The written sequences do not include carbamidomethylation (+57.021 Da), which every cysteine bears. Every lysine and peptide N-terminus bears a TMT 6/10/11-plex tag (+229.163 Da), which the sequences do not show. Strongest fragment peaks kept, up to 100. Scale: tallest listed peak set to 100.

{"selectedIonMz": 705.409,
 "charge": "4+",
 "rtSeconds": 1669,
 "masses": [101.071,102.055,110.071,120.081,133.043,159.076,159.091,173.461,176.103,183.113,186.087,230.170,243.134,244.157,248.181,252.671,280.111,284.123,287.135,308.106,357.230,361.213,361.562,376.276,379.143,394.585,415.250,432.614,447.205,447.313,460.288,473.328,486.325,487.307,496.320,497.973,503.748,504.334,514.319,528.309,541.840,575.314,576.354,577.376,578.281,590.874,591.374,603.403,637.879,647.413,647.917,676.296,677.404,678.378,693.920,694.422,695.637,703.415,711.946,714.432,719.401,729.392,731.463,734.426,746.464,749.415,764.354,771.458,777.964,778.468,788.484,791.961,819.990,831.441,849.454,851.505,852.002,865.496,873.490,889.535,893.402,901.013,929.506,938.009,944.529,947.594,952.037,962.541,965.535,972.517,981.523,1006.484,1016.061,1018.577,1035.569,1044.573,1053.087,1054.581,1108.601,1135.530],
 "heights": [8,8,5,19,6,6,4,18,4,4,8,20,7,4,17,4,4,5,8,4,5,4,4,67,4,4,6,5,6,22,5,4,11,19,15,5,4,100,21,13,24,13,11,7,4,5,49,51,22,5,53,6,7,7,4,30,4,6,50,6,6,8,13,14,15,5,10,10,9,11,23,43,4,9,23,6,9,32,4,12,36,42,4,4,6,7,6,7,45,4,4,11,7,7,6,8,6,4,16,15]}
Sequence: ANVPNKVIQCFAETGQVQK
Probability correct: 0.90
Lower-ranked matches: none
Modified residues: only the fixed ones
Molecular formula: C116[13C]12H211N30[15N]3O35S
Calculated monoisotopic mass: 2817.5780 Da
Intensity explained: 61%
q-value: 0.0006
Protein: Clathrin heavy chain 1 (CLTC, Q00610)
Protein positions: 482-500
Protein's organism: Homo sapiens
Measured neutral mass: 2817.607 Da
Stretches of unproven order: A1-N2, P4-K6
Ions assigned: 101.07 [imm. Q]; 102.06 [imm. E]; 120.08 [imm. F]; 133.04 [imm. C(cam)]; 159.08 [TG internal]; 186.09 [GQ internal]; 230.17 [intact tag]; 244.16 [y2-NH3++]; 252.67 [y2++]; 280.11 [CF-CO internal]; 287.14 [TGQ internal]; 308.11 [CF internal]; 376.28 [y1]; 379.14 [CFA internal]; 415.25 [b2]; 486.33 [a3]; 487.31 [y2-NH3]; 504.33 [y2]; 514.32 [b3]; 541.84 [b6++]; 591.37 [b7++]; 603.40 [y3]; 647.92 [b8++]; 711.95 [b9++]; 714.43 [y4-NH3]; 731.46 [y4]; 771.46 [y5-NH3]; 788.48 [y5]; 791.96 [b10++]; 865.50 [b11++]; 889.54 [y6]; 901.01 [b12++]; 965.54 [b13++]; 1016.06 [b14++]; 1018.58 [y7]; 1035.57 [b15-H2O++]; 1044.57 [b15++]; 1108.60 [b16++]

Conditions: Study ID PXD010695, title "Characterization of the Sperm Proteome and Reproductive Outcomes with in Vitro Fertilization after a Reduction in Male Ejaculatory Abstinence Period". The sample is from Homo sapiens. The sample: material: sperm from semen; clinical group: normal. Digestion was done with trypsin. Acquisition: HCD on Orbitrap Fusion.